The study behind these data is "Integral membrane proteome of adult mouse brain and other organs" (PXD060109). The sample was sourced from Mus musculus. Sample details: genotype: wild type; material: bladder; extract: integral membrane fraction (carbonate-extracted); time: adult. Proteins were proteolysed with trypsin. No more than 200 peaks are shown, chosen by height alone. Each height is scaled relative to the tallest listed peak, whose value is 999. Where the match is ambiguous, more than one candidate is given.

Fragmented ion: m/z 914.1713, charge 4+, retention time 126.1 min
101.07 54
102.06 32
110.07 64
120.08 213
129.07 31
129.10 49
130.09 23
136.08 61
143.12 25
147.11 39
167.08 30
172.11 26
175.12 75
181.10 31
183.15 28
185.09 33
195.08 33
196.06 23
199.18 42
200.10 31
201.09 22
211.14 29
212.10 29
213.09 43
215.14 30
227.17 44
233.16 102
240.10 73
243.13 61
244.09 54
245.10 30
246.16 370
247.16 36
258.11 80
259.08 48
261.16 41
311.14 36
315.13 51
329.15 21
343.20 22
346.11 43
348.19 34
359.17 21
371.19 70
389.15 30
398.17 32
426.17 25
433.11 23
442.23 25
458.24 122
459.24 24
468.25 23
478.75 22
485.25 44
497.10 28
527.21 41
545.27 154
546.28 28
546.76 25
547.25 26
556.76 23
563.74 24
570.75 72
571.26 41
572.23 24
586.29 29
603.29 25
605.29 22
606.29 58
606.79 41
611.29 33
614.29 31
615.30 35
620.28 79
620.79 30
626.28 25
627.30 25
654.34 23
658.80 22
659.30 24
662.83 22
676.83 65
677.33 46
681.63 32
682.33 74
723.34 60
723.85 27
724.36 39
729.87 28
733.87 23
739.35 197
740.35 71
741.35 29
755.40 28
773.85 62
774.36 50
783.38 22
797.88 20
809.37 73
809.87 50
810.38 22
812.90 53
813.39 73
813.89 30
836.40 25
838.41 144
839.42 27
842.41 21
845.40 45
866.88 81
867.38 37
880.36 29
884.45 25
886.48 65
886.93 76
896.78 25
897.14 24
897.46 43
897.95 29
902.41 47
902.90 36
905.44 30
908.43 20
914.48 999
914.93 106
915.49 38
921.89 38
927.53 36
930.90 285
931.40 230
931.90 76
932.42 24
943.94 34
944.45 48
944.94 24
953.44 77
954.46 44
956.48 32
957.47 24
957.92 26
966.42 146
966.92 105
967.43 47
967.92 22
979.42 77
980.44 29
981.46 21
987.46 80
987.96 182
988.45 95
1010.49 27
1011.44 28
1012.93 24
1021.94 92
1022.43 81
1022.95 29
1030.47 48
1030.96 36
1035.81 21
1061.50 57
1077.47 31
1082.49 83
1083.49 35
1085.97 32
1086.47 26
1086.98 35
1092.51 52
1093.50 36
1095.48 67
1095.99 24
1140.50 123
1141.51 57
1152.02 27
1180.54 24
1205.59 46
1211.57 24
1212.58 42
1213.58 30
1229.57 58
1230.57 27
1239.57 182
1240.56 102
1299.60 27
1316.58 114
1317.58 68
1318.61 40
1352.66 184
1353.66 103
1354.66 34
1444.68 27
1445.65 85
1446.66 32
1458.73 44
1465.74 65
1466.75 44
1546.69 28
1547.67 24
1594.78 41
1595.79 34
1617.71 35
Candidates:
1. FLSEHPGGE(+57.02)EVLLEQAGADATESFEDVGHSPDAR, probability 0.30
2. FLSEHPGGEE(+57.02)VLLEQAGADATESFEDVGHSPDAR, probability 0.30
3. FLSEH(+57.02)PGGEEVLLEQAGADATESFEDVGHSPDAR, probability 0.05
These differ only in where the modification sits.
Measured neutral mass: 3652.656 Da
What each peak is (top candidate):
mz,ion
246.16,y(2)
930.90,y(18)^2
931.40,y(18)^2 M+1
120.08,F immonium
739.35,y(7)
1352.66,b(12)
1239.57,b(11)
545.27,y(5)
966.42,y(19)^2
838.41,y(8)
1140.50,b(10)
458.24,y(4)
1316.58,y(12)
966.92,y(19)^2 M+1
1353.66,b(12) M+1
233.16,a(2)
1240.56,b(11) M+1
1021.94,y(20)-NH3^2
1445.65,y(13)
1082.49,y(10)
866.88,y(16)^2
258.11,int EQ
620.28,b(11)^2
953.44,y(9)
931.90,y(18)^2 M+2
175.12,y(1)
682.33,y(6)
809.37,y(15)^2
240.10,int EQ-H2O
570.75,b(10)^2
740.35,y(7) M+1
371.19,int LEQ
1317.58,y(12) M+1
1465.74,b(13)
676.83,b(12)^2
110.07,H immonium
773.85,y(14)^2
243.13,int LE
1229.57,y(11)
1141.51,b(10) M+1
101.07,Q immonium
244.09,int GE(+57.02)
315.13,int AGAD
809.87,y(15)^2 M+1
1030.47,y(20)^2
902.41,y(17)^2
677.33,b(12)^2 M+1
1466.75,b(13) M+1
227.17,int LL
213.09,int PD
199.18,int LL-CO
1594.78,b(14)
571.26,b(10)^2 M+1
527.21,int PGGE(+57.02)E
261.16,b(2)
724.36,b(13)-H2O^2
921.89,y(18)-H2O^2
867.38,y(16)^2 M+1
311.14,int EQA-H2O
902.90,y(17)^2 M+1
1030.96,y(20)^2 M+1
247.16,y(2) M+1
1617.71,y(15)
1083.49,y(10) M+1
348.19,b(3)
1354.66,b(12) M+2
1595.79,b(14) M+1
611.29,b(11)-H2O^2
185.09,int SP
1085.97,y(21)-H2O^2
1446.66,y(13) M+1
398.17,int PGGE(+57.02)
102.06,E immonium
129.07,int AG
614.29,b(5)
181.10,y(3)^2
200.10,int QA
215.14,int LE-CO
167.08,int SP-H2O
620.79,b(11)^2 M+1
212.10,int PGG
741.35,y(7) M+2
1546.69,y(14)
546.28,y(5) M+1
1011.44,b(9)
839.42,y(8) M+1
1010.49,b(19)-NH3^2
172.11,int QA-CO
957.92,y(19)-NH3^2
1086.47,y(21)-H2O^2 M+1
442.23,int LEQA
626.28,int PGGE(+57.02)EV
659.30,y(12)^2 M+1
1211.57,a(11)
459.24,y(4) M+1
658.80,y(12)^2
329.15,int EQA
797.88,b(14)^2